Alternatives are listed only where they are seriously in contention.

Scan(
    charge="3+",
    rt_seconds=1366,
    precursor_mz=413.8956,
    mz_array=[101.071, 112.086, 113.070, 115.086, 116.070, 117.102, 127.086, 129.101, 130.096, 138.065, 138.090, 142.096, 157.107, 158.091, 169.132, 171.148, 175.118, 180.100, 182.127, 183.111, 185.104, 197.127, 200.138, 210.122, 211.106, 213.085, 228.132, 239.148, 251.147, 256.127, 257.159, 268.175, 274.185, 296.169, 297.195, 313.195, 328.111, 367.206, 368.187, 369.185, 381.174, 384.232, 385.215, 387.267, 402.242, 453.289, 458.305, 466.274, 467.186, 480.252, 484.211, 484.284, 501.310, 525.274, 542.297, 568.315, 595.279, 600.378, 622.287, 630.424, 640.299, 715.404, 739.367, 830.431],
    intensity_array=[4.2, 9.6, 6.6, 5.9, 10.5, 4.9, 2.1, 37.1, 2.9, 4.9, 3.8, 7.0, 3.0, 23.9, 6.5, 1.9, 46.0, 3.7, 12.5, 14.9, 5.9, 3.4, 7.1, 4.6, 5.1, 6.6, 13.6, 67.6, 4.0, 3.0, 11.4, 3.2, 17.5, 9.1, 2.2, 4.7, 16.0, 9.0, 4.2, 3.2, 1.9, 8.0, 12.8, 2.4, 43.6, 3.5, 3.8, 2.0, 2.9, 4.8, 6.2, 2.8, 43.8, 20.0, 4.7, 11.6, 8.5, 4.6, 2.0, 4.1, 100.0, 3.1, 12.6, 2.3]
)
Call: [Carbamidomethyl]-VRPDDVVQVR (prob. 0.90)
Modified residues: carbamidomethylation on the N-terminus | Calculated monoisotopic mass: 1238.6731 Da | Mass error: -6.6 ppm | Backbone bonds with an ion: 9 of 9 | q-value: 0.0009 | Observed mass: 1238.665 Da
Assignments: {"640.299": "b5", "175.118": "y1", "501.310": "y4", "402.242": "y3", "129.101": "a1", "158.091": "y1-NH3", "525.274": "b4", "274.185": "y2", "328.111": "int(PDD)", "228.132": "int(VQ)", "385.215": "y3-NH3", "739.367": "b6", "257.159": "y2-NH3", "112.086": "immonium R-NH3", "296.169": "b2-NH3", "384.232": "y3-H2O", "200.138": "int(VQ-CO)", "213.085": "int(PD)", "484.211": "int(RPDD)", "542.297": "y9(2+)", "313.195": "b2", "600.378": "y5", "101.071": "immonium Q", "369.185": "int(RPD)", "715.404": "y6", "157.107": "y1-H2O", "484.284": "y4-NH3", "830.431": "y7", "622.287": "b5-H2O"}

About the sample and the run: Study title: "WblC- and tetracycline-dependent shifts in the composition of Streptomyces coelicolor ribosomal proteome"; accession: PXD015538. The sample under study is from Streptomyces coelicolor A3(2). The study tests whether the antibiotic-responsive transcription factor WblC (WhiB7) changes the protein composition of ribosomes during tetracycline stress in Streptomyces coelicolor. 70S ribosome fractions from untreated wild type, tetracycline-treated wild type and tetracycline-treated ΔwblC cells were compared by label-free quantitative proteomics. Proteolysis: trypsin. The peptide ions were fragmented by HCD; the mass spectrometer was Q Exactive.